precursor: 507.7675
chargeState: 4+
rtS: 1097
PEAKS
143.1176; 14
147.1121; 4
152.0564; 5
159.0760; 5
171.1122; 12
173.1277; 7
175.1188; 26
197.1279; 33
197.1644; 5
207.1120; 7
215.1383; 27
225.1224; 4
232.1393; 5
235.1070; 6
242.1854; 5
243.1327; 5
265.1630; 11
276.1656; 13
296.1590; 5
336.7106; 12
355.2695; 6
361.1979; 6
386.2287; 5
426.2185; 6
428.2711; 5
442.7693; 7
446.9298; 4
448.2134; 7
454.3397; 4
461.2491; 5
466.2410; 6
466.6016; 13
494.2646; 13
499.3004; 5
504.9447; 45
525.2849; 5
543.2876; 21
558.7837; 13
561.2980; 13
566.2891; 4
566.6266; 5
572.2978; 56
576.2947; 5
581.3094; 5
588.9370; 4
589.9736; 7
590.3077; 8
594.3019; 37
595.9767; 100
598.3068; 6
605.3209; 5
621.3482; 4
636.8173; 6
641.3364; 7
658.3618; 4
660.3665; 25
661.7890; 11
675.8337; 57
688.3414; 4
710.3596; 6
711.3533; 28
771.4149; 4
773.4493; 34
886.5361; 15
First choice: EIASDDRTGAQLLETPRR (confidence 99%)
Modifications: none
Molecular formula: C83H142N28O31
Mass error: +0.6 ppm
Explained intensity: 41%
Bonds covered: 12 of 17
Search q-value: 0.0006
Source protein: Arginine--tRNA ligase (argS, B8H4W0)
Location: 98-115
Species: Caulobacter vibrioides
Order not fixed by the main ion series: E1-I2, T8-Q11, P16-R17
Ion assignments:
- 595.9767: y16 3+
- 572.2978: y15 3+
- 504.9447: y13 3+
- 215.1383: a2
- 175.1188: y1
- 543.2876: y14 3+
- 466.6016: y12 3+
- 265.1630: y4 2+
- 641.3364: y5-NH3
- 442.7693: y7 2+
- 159.0760: int AS
- 428.2711: y3
- 243.1327: b2
- 386.2287: y6 2+
- 296.1590: b3-H2O
- 658.3618: y5
- 225.1224: b2-H2O
- 621.3482: y11 2+

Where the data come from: The sample under study is from Caulobacter vibrioides NA1000. Conditions of this sample: strain: NA1000; material: cells; genotype: wild type; time: exponential phase; medium: PYE; extract: SCX fraction, IMAC phosphopeptide enrichment. Enzyme: trypsin. The spectra come from Q Exactive, and fragmentation was by HCD.